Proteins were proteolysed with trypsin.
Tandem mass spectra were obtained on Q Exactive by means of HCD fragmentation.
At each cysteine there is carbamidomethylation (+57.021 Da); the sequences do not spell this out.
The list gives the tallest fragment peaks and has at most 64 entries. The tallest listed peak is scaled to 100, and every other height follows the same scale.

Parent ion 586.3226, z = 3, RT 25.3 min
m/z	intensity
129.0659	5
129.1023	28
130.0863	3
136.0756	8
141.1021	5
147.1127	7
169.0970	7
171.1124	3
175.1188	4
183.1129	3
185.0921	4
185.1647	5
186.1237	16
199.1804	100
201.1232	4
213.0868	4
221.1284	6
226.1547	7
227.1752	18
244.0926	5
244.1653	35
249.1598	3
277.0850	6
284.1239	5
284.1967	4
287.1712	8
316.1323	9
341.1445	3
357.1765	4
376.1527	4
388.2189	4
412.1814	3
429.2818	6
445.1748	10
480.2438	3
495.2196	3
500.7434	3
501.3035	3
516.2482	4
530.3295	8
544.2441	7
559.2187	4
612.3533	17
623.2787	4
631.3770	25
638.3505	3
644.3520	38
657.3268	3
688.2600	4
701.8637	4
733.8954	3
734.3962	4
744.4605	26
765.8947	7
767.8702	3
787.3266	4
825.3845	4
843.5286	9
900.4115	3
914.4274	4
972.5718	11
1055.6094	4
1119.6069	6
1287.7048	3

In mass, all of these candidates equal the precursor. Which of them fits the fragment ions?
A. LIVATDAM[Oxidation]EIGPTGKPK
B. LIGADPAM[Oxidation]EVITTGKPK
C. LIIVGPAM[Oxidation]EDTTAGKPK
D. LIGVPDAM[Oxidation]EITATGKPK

LIGADPAM[Oxidation]EVITTGKPK, listed as B. Matched b and y ions by option: 6 for A, 17 for B, 5 for C and 7 for D.

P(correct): 99%
Peak assignments:
m/z 147.1127: y(1)
m/z 244.1653: y(2)
m/z 429.2818: y(4)
m/z 530.3295: y(5)
m/z 631.3770: y(6)
m/z 744.4605: y(7)
m/z 843.5286: y(8)
m/z 972.5718: y(9)
m/z 1119.6069: y(10)
m/z 1287.7048: y(12)
m/z 644.3520: y(12)^2
m/z 701.8637: y(13)^2
m/z 765.8947: y(15)^2
m/z 227.1752: b(2)
m/z 284.1967: b(3)
m/z 638.3505: b(7)
m/z 914.4274: b(9)
m/z 129.1023: y(1)-H2O
m/z 130.0863: y(1)-NH3
m/z 226.1547: y(2)-H2O
m/z 1055.6094: y(10)-CH4SO
m/z 612.3533: y(12)-CH4SO^2
m/z 733.8954: y(15)-CH4SO^2
m/z 199.1804: a(2)
m/z 129.0659: int. GA
m/z 141.1021: int. PA-CO
m/z 169.0970: int. PA
m/z 171.1124: int. IG
m/z 185.0921: int. DP-CO
m/z 186.1237: int. GK
m/z 213.0868: int. DP
m/z 244.0926: int. GAD
m/z 277.0850: int. M[Oxidation]E
m/z 284.1239: int. ADP
m/z 287.1712: int. TGK
m/z 316.1323: int. PAM[Oxidation]
m/z 341.1445: int. GADP
m/z 357.1765: int. IGAD
m/z 376.1527: int. M[Oxidation]EV
m/z 388.2189: int. TTGK
m/z 445.1748: int. PAM[Oxidation]E
m/z 544.2441: int. PAM[Oxidation]EV
m/z 657.3268: int. PAM[Oxidation]EVI
m/z 734.3962: y(15)-CH4SO^2 iso1